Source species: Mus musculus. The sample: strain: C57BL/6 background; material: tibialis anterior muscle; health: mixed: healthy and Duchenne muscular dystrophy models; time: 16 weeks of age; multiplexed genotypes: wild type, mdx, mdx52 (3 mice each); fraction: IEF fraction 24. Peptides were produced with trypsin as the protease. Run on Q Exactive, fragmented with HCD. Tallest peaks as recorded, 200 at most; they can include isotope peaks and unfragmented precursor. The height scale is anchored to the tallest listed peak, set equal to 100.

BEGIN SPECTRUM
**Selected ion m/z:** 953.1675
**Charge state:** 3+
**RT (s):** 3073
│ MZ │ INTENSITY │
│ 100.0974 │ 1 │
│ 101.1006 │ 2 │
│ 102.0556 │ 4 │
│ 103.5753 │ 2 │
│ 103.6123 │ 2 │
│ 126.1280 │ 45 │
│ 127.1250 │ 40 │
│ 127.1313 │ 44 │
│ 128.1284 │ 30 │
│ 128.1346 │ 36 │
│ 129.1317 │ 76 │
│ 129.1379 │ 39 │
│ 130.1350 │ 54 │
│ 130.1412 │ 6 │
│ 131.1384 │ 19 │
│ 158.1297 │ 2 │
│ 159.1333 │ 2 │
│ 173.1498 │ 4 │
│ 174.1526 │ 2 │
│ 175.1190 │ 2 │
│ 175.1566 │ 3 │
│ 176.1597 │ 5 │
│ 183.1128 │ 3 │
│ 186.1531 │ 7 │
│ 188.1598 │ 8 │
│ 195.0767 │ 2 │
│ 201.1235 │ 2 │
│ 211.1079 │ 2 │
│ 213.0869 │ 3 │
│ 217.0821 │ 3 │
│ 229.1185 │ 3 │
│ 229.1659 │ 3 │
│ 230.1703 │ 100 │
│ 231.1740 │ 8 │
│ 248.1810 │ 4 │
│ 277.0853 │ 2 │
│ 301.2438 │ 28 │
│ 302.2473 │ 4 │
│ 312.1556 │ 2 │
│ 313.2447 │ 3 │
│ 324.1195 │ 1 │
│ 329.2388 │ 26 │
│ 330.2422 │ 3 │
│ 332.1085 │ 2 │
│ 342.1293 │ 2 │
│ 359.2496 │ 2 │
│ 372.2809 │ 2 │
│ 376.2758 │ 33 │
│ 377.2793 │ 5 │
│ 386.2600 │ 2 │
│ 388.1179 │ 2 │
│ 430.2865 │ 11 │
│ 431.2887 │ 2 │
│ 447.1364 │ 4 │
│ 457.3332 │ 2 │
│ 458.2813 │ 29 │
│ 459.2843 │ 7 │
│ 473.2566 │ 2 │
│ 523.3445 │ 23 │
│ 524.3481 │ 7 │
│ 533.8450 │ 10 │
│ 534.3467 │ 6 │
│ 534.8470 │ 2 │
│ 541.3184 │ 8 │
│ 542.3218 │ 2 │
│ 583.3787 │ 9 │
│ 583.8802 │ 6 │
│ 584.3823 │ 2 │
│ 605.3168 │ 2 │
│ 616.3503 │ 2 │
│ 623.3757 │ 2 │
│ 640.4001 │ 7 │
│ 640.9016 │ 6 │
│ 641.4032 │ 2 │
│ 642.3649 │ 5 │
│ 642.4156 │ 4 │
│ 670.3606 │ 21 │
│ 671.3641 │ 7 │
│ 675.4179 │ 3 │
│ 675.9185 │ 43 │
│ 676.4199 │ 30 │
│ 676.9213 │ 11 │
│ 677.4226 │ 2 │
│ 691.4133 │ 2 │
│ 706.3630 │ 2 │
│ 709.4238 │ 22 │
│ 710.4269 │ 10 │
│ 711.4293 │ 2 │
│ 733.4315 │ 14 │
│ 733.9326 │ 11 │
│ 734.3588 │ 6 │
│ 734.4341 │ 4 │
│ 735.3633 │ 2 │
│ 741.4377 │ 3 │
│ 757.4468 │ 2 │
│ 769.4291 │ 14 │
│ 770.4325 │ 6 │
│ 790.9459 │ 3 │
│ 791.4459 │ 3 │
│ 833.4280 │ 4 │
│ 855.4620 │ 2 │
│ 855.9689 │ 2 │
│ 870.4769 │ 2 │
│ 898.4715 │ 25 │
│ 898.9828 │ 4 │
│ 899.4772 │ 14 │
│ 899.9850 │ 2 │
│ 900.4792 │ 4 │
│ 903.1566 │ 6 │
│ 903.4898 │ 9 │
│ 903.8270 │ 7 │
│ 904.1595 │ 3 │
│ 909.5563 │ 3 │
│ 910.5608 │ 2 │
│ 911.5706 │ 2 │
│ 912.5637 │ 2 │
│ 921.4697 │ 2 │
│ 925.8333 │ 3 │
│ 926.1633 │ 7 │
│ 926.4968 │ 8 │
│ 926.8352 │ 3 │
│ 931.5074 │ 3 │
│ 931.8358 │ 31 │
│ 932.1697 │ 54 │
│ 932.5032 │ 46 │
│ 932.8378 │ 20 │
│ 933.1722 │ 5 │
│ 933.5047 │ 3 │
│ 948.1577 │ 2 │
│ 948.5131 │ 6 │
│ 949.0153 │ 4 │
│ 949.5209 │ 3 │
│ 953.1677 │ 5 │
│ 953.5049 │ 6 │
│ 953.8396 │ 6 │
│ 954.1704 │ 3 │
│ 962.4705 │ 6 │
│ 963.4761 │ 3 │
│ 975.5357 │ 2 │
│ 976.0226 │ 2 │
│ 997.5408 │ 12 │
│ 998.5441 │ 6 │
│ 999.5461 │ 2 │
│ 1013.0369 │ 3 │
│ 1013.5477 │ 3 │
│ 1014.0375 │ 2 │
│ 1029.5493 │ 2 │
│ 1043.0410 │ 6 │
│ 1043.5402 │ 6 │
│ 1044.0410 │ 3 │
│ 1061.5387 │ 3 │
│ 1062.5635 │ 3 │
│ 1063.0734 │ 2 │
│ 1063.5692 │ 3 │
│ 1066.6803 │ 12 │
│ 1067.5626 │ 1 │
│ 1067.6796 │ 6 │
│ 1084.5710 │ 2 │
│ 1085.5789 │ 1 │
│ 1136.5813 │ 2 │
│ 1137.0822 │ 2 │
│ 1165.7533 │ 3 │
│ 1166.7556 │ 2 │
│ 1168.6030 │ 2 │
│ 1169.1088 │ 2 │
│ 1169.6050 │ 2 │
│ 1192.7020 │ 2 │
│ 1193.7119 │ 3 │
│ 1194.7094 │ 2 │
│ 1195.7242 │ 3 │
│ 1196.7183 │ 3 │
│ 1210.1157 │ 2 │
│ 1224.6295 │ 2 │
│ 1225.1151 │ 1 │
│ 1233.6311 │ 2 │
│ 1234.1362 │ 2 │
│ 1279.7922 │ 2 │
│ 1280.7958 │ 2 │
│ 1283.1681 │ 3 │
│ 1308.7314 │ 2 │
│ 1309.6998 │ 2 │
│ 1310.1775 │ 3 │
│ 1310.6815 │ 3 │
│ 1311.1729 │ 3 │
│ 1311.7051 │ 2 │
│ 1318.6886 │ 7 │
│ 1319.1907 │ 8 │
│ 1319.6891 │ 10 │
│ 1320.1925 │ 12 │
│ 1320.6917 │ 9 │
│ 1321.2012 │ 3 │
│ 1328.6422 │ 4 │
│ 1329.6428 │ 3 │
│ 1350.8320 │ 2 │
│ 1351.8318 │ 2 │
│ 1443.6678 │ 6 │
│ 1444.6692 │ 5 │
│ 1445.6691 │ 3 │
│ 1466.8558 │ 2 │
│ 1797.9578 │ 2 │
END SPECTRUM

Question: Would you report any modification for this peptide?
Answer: Yes, namely a TMT 6/10/11-plex tag on the N-terminus, oxidation on M3, a TMT 6/10/11-plex tag on K15 and a TMT 6/10/11-plex tag on K18.

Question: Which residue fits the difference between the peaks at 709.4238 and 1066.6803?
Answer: They sit 357.2565 apart, and that matches lysine (K) with a TMT 6/10/11-plex tag (residue mass 357.2579).

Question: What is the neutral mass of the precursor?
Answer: With 1.00728 as the proton mass, (m/z − 1.00728) × 3 = 2856.481 Da.

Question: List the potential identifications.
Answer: (+229.16)-VEM(+15.99)EVEVSEDDANVK(+229.16)WFK(+229.16)
Confidence: 0.99

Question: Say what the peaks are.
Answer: imm. E = 102.06, reporter ion = 126.13, reporter ion = 127.13, reporter ion = 127.13, reporter ion = 128.13, reporter ion = 128.13, reporter ion = 129.13, reporter ion = 129.14, reporter ion = 130.14, reporter ion = 130.14, reporter ion = 131.14, int(EV-28) = 201.12, int(EV-18) = 211.11, int(SE) = 217.08, int(EV) = 229.12, intact tag = 230.17, intact tag M+1 = 231.17, int(EM(+15.99)) = 277.09, a1 = 301.24, a1 M+1 = 302.25, b1 = 329.24, b1 M+1 = 330.24, int(SED) = 332.11, y1-17 = 359.25, y1 = 376.28, y1 M+1 = 377.28, a2 = 430.29, a2 M+1 = 431.29, int(SEDD) = 447.14, int(VK(+229.16)) = 457.33, b2 = 458.28, b2 M+1 = 459.28, y2 = 523.34, y2 M+1 = 524.35, y4^2 = 533.85, y4^2 M+1 = 534.35, y4^2 M+2 = 534.85, b3-64 = 541.32, b3-64 M+1 = 542.32, y5^2 = 583.38, y5^2 M+1 = 583.88, y5^2 M+2 = 584.38, b3 = 605.32, y6^2 = 640.40, y6^2 M+1 = 640.90, y6^2 M+2 = 641.40, int(ANVK(+229.16)) = 642.42, b4-64 = 670.36, b4-64 M+1 = 671.36, y7^2 = 675.92, y7^2 M+1 = 676.42, y7^2 M+2 = 676.92, y7^2 M+3 = 677.42, y3-18 = 691.41, a4 = 706.36, y3 = 709.42, y3 M+1 = 710.43, y3 M+2 = 711.43, y8^2 = 733.43, y8^2 M+1 = 733.93, b4 = 734.36, y8^2 M+2 = 734.43, b4 M+1 = 735.36, b5-64 = 769.43, b5-64 M+1 = 770.43, y9^2 = 790.95, y9^2 M+1 = 791.45, b5 = 833.43, y10^2 = 855.46, y10^2 M+1 = 855.97, b6-64 = 898.47, b6-64 M+1 = 899.48, b6-64 M+2 = 900.48, parent-64^3 = 931.84, parent-64^3 M+1 = 932.17, parent-64^3 M+2 = 932.50, parent-64^3 M+3 = 932.84, y12^2 = 948.51, y12^2 M+1 = 949.02, y12^2 M+2 = 949.52, parent^3 = 953.17, parent^3 M+1 = 953.50, parent^3 M+2 = 953.84, parent^3 M+3 = 954.17, b6 = 962.47, b6 M+1 = 963.48, b7-64 = 997.54, b7-64 M+1 = 998.54, b7-64 M+2 = 999.55, y13^2 = 1013.04, b7 = 1061.54, y14^2 = 1062.56, y14^2 M+1 = 1063.07, y14^2 M+2 = 1063.57, y4 = 1066.68, y4 M+1 = 1067.68, b8-64 = 1084.57, b8-64 M+1 = 1085.58, y5 = 1165.75, y5 M+1 = 1166.76, y6 = 1279.79, y6 M+1 = 1280.80, b10-64 = 1328.64, b10-64 M+1 = 1329.64, y7 = 1350.83, y7 M+1 = 1351.83, b11-64 = 1443.67, b11-64 M+1 = 1444.67, b11-64 M+2 = 1445.67

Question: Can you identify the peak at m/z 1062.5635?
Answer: m/z 1062.5635 represents y14^2, namely the last 14 residues (VEVSEDDANVKWFK), charge 2+.

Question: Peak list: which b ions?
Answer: b1, b2, b3, b4, b5, b6 and b7.

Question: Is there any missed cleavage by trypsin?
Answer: Uncut after K15; total 1.